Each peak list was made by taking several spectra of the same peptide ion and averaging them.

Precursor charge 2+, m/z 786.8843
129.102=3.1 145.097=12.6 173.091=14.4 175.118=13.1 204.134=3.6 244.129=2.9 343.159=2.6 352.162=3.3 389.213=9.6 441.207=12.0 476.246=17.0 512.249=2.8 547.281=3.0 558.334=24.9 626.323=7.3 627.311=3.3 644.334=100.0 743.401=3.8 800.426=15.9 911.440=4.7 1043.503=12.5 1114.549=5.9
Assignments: {"129.102": "y1-H2O", "145.097": "a2", "173.091": "b2", "204.134": "y2", "244.129": "b3", "389.213": "y4", "441.207": "b6-H2O", "476.246": "y5", "512.249": "b7-H2O", "547.281": "y6", "626.323": "y7-H2O", "627.311": "y7-NH3", "644.334": "y7", "743.401": "y8", "800.426": "y9", "1043.503": "y11", "1114.549": "y12"}
Leading candidate: TAAGSAADQGVPASGQGK (confidence 0.99)
Theoretical neutral mass: 1571.7540 Da
Intensity explained: 83%
Bonds covered: 11 of 17
Species: Escherichia coli
Order not fixed by the main ion series: T1-A2, G4-A6, D8-Q9, G15-Q16, G17-K18

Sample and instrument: Sample source (organism): Escherichia coli. Fragmentation method: HCD.